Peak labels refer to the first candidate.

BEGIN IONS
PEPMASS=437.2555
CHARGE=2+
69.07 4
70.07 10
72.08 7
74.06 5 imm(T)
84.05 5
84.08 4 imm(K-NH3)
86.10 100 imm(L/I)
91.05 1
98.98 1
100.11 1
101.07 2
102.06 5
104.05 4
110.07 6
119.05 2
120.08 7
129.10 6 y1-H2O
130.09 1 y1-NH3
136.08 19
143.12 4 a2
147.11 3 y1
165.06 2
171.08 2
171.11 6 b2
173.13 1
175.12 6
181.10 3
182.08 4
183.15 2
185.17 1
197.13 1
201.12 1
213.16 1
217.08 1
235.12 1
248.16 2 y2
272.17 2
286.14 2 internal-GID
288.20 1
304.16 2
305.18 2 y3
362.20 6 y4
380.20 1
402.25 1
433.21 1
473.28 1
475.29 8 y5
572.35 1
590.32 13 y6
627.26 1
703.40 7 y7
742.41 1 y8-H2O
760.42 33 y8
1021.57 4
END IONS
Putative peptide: IGIDLGGTK
ID confidence: secure
Modifications: none
Formula: C38H68N10O13
Precursor error: -0.3 ppm
Matched intensity: 64%

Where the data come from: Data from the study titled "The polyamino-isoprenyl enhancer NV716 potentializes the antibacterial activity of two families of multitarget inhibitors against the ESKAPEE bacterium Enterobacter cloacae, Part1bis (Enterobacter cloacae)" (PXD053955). Sample species: Enterobacter cloacae. Sample details: strain: ATCC 23355; material: cell lysate; extract: streptavidin enrichment of click-labelled proteins. Digestion protease: trypsin. Data were collected on Q Exactive Plus. Charge deconvolution was applied to those fragments whose charge was readable.